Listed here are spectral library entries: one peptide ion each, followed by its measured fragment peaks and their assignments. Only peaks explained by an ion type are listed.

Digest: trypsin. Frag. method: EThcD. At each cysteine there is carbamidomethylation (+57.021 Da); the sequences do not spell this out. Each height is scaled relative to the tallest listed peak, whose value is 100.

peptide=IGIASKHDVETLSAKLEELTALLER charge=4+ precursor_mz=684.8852
188.1388,12 c2
459.2920,16 c5
530.3290,14 y4
585.3474,31 z5
587.3867,30 c6
641.3610,23 c12++
720.3957,37 c14++
724.4454,56 c7
784.4429,29 c15++
785.4484,30 z14++
835.9743,30 z15++
839.4727,12 c8
840.9849,32 c16++
841.4866,36 c16++ M+1
843.9844,16 y15++
850.8018,29 z23+++
869.8076,31 z24+++
928.5211,42 z8
970.0274,21 c18++
1007.5444,51 z18++
1015.5527,24 y18++
1026.5675,27 c19++
1057.5629,20 z9
1067.5833,23 c10
1076.0742,31 z19++
1077.0886,73 c20++
1112.6117,56 c21++
1140.1221,18 z20++
1140.6217,36 z20++ M+1
1168.6293,20 c11
1169.1543,11 c22++
1169.6467,25 y10-NH3
1183.6361,33 z21++
1191.6460,25 y21++
1219.1556,25 z22++
1225.6981,13 c23++
1226.1946,23 c23++ M+1
1275.6968,30 z23++
1290.2156,100 c24++
1298.7405,22 z11
1314.7623,19 y11
Match probability: 0.99

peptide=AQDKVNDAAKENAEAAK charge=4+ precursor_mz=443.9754
147.1125,7 y1
183.0761,10 b2-NH3
200.1026,36 b2
273.1679,26 z3
301.1138,7 int NDA
332.1559,14 c3
343.1974,16 int DKV
402.2107,6 z4
439.7188,37 p-NH3++++
439.9691,28 p-NH3++++ M+1
460.2511,19 c4
473.2478,12 z5
493.7550,22 z10++
525.2655,44 y15+++
525.5994,49 y15+++ M+1
529.7825,90 c10++
551.2686,28 z11++
559.3192,29 c5
562.6116,21 z16+++
567.9498,6 y16+++
594.3041,72 c11++
603.3098,25 y6
608.2896,26 z12++
651.3261,26 c12++
657.8238,30 z13++
673.3621,22 c6
686.8444,43 c13++
716.3329,62 z7
721.8713,63 z14++
751.3652,100 c14++
779.3847,77 z15++
786.8844,20 c15++
788.3890,22 c7
822.4022,45 c16++
844.4261,6 z8
930.4633,10 c9
Match probability: 0.99

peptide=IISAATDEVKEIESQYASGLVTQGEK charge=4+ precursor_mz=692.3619
227.1751,35 b2
331.2337,18 c3
333.1766,25 y3
402.2706,14 c4
562.2828,21 y5
574.3554,62 c6
661.3516,27 y6
687.8533,50 p-H2O++++
688.1040,62 p-NH3++++
688.3546,54 p-NH3++++ M+1
689.3826,29 c7
708.8814,27 c13++
740.8552,21 z14++
758.4158,67 z7
774.4352,17 y7
797.3970,14 z15++
815.4371,33 z8
831.4549,16 y8
847.4160,49 y24+++
861.9182,45 z16++
869.9272,64 y16++
897.9585,23 c16++
902.4625,21 z9
925.9659,27 z17++
933.4755,15 c17++
975.4996,18 z18++
976.9943,46 c18++
1005.5039,100 c19++
1040.0208,55 z19++
1045.5880,33 c10
1097.5338,82 z20++
1162.1030,54 c22++
1174.6273,13 c11
1183.5768,25 z22++
1219.0945,36 z23++
1219.5959,61 z23++ M+1
1226.1326,41 c23++
1254.6414,31 c24++
1287.7136,20 c12
1319.1636,33 c25++
Match probability: 0.90

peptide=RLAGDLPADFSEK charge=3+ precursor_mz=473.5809
287.2189,13 c2
313.6845,19 b6++
362.2108,11 b7++
397.1899,100 y7++
415.2773,18 c4
513.2777,35 b5
530.3040,17 c5
609.2637,16 z5
625.2824,11 y5
626.3608,83 b6
645.3327,21 c12++
793.3723,44 y7
811.4781,27 c8
890.4396,17 z8
926.5046,19 c9
1005.4639,16 z9
1073.5715,19 c10
1160.6034,15 c11
1289.6443,25 c12
Match probability: 0.99

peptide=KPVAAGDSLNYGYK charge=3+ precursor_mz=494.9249
147.1125,9 y1
310.1761,11 y2
320.1765,7 b7++
342.2497,16 c3
363.6926,20 b8++
367.1977,14 y3
379.1975,7 y6++
411.2297,25 b9-H2O++
413.2873,30 c4
420.2350,29 b9++
422.7136,13 y7++
477.2560,14 b10++
484.3252,9 c5
488.9213,100 p-H2O+++
514.2424,27 z4
530.2608,17 y4
541.3458,55 c6
628.2856,24 z5
639.3470,11 b7
644.3041,63 y5
656.3730,23 c7
668.8300,9 b13++
677.3439,48 c13++
757.3894,14 y6
828.4019,22 z7
856.4895,27 c9
943.4287,44 z8
970.5320,28 c10
1000.4500,9 z9
1071.4874,28 z10
1133.5955,32 c11
1142.5256,19 z11
1190.6183,28 c12
1241.5922,10 z12
Match probability: 0.99